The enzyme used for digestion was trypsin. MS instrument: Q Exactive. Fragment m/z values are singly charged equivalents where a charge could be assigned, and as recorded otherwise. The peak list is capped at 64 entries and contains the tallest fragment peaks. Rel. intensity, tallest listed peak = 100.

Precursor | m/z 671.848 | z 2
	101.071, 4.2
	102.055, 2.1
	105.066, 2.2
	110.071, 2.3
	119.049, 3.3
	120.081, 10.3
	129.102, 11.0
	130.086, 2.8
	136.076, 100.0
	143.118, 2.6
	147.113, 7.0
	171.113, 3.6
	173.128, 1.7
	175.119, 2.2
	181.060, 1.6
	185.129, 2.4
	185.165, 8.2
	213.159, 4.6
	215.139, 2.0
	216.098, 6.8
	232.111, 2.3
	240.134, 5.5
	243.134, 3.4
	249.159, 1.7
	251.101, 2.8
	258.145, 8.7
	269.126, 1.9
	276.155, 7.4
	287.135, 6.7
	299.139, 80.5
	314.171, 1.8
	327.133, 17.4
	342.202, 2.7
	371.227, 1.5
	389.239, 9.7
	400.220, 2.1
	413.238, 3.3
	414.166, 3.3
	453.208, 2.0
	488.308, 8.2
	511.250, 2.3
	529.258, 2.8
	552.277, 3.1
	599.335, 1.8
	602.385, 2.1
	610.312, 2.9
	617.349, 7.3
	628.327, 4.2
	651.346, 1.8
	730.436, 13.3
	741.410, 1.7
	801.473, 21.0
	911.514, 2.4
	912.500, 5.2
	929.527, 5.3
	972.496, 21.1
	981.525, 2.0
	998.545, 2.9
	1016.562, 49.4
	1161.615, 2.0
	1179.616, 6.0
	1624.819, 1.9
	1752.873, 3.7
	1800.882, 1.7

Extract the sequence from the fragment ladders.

The precursor is at m/z 671.848, its charge is 2+, and its neutral mass is 1341.681 Da.

y ions, from the C-terminus, starting at water plus a proton (19.018):
y1 147.113: +128.095 = K
y2 276.155: +129.042 = E
y3 389.239: +113.084 = L/I
y4 488.308: +99.069 = V
y5 617.349: +129.041 = E
y6 730.436: +113.087 = L/I
y7 801.473: +71.037 = A
y8 929.527: +128.054 = Q
y9 1016.562: +87.035 = S
y10 1179.616: +163.054 = Y
Beyond the last y ion, up to the whole peptide (MH+): 163.07 = Y

b ladder, read from the N-terminal end, beginning with a proton (1.007):
b2 327.133: +326.126 = maybe Y + Y
b3 414.166: +87.033 = S

The peptide matched here is YYSQALEVLEK; its mass is calculated as 1341.682 Da. The masses do not tell L from I, so that choice is not read from the ladders.

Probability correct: 0.99
Ion assignments:
- 101.07: immonium Q
- 102.06: immonium E
- 129.10: y1-H2O
- 130.09: y1-NH3
- 136.08: immonium Y
- 147.11: y1
- 185.13: int. AL
- 185.17: int. VL-CO
- 213.16: int. VL
- 215.14: int. LE-CO
- 216.10: int. SQ
- 243.13: int. LE
- 251.10: int. YS
- 258.15: y2-H2O
- 269.13: int. SQA-H2O
- 276.16: y2
- 287.14: int. SQA
- 299.14: a2
- 314.17: int. ALE
- 327.13: b2
- 342.20: int. LEV
- 371.23: y3-H2O
- 389.24: y3
- 400.22: int. SQAL
- 413.24: int. ALEV
- 414.17: b3
- 488.31: y4
- 599.34: y5-H2O
- 617.35: y5
- 730.44: y6
- 801.47: y7
- 911.51: y8-H2O
- 912.50: y8-NH3
- 929.53: y8
- 998.55: y9-H2O
- 1016.56: y9
- 1161.62: y10-H2O
- 1179.62: y10